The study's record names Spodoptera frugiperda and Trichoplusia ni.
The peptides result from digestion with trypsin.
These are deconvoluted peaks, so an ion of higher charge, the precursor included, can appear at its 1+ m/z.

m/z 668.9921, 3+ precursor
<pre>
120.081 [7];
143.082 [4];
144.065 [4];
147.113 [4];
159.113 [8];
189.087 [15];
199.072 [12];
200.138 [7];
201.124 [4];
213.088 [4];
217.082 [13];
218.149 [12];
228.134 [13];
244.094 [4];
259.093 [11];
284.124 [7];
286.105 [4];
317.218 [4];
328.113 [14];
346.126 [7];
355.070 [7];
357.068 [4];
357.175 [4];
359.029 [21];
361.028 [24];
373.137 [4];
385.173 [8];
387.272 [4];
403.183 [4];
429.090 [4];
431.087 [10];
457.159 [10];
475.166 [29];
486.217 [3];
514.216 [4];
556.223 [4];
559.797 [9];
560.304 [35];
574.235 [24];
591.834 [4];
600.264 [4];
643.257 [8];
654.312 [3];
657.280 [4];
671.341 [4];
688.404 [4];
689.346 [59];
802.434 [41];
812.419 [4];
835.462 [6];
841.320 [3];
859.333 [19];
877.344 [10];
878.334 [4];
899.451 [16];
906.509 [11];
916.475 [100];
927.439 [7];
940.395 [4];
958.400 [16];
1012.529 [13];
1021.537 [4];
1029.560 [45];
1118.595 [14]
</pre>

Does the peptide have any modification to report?
None to report.

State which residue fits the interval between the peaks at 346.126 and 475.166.
Spacing 129.040 -> glutamate (E), residue mass 129.043.

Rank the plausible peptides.
DTEEVTDSVINIENEVAK
Reliability: confident

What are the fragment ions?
{"147.113": "y1", "159.113": "y3++", "189.087": "a2", "199.072": "b2-H2O", "200.138": "y2-H2O", "201.124": "y2-NH3", "217.082": "b2", "218.149": "y2", "228.134": "int. IN", "244.094": "int. EN", "259.093": "int. EE", "317.218": "y3", "328.113": "b3-H2O", "346.126": "b3", "357.175": "int. NIE", "373.137": "int. ENE", "403.183": "int. VTDS", "457.159": "b4-H2O", "475.166": "b4", "486.217": "int. IENE", "556.223": "b5-H2O", "560.304": "y5", "574.235": "b5", "657.280": "b6-H2O", "671.341": "y6-H2O", "689.346": "y6", "802.434": "y7", "859.333": "b8-H2O", "877.344": "b8", "899.451": "y8-NH3", "916.475": "y8", "958.400": "b9-H2O", "1012.529": "y9-NH3", "1029.560": "y9"}

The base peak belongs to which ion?
m/z 916.475 corresponds to y8, i.e. the last 8 residues (NIENEVAK), charge 1+.

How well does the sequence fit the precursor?
Calc. m/z 668.9918, error +0.5 ppm.

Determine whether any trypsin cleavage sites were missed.
It has none.